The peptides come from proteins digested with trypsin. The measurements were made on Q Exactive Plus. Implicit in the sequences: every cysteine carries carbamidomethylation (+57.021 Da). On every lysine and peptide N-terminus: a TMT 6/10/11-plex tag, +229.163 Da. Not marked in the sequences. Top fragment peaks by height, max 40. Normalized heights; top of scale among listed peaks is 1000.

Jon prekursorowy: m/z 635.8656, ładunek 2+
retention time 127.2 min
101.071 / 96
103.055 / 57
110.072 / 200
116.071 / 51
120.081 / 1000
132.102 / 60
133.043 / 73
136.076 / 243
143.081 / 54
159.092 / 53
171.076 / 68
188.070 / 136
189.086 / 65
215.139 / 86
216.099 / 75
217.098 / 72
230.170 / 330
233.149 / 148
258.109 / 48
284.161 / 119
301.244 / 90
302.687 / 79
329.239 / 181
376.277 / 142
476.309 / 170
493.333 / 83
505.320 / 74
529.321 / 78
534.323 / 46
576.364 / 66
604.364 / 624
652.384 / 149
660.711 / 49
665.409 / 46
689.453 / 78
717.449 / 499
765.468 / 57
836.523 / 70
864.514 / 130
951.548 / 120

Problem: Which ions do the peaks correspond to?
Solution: 132.10 y1 | 233.15 y2 | 329.24 b1 | 476.31 b2 | 604.36 b3 | 717.45 b4 | 864.51 b5 | 951.55 b6 | 215.14 y2-H2O | 301.24 a1 | 576.36 a3 | 689.45 a4 | 836.52 a5 | 171.08 int(ST-H2O) | 189.09 int(ST) | 101.07 Imm-Q | 120.08 Imm-F | 230.17 tag ion

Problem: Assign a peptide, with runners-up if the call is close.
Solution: {"VFQLFSSTL": "high"}

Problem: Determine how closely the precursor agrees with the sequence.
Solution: Error -0.4 ppm vs. calculated m/z 635.8659.

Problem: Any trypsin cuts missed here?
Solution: Zero missed sites.